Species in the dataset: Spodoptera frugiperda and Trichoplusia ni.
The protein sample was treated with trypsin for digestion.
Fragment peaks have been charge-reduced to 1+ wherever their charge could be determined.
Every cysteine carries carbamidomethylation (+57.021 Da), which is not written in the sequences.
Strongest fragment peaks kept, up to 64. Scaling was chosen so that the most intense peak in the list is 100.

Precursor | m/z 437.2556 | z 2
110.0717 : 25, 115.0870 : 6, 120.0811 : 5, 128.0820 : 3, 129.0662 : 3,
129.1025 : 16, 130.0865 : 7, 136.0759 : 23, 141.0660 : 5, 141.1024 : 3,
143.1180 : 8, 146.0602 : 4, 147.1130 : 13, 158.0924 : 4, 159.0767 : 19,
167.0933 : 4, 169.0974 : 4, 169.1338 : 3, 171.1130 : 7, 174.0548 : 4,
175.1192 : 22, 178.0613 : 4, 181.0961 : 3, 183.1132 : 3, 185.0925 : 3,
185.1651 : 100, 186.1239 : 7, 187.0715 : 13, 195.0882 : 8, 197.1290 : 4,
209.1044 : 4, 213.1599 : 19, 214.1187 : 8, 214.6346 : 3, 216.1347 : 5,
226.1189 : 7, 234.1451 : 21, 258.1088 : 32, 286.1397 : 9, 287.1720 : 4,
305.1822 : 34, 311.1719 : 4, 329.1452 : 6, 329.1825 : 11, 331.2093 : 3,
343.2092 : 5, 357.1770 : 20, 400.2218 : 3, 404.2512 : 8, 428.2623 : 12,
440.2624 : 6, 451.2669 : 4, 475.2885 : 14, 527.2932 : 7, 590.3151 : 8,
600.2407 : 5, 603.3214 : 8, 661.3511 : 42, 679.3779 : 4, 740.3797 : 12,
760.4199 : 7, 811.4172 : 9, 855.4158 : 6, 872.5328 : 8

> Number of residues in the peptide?
Residue count: 9.

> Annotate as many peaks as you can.
147.1130 [y1 +K], 234.1451 [y2 +S], 305.1822 [y3 +A], 404.2512 [y4 +V], 475.2885 [y5 +A], 590.3151 [y6 +D], 661.3511 [y7 +A], 760.4199 [y8 +V], 213.1599 [b2 +LV], 129.1025 [y1-H2O], 130.0865 [y1-NH3], 216.1347 [y2-H2O], 287.1720 [y3-H2O], 185.1651 [a2], 141.0660 [internal-AS-H2O], 143.1180 [internal-VA-CO], 159.0767 [internal-AS], 171.1130 [internal-VA], 187.0715 [internal-AD], 258.1088 [internal-ADA], 286.1397 [internal-VAD], 329.1825 [internal-AVAS], 357.1770 [internal-VADA]

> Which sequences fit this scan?
LVADAVASK, 99%

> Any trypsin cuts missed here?
It has none.

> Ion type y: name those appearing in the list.
y1, y2, y3, y4, y5, y6, y7 and y8.

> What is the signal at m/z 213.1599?
The signal at m/z 213.1599 is annotated b2: the first 2 residues (LV), charge 1+.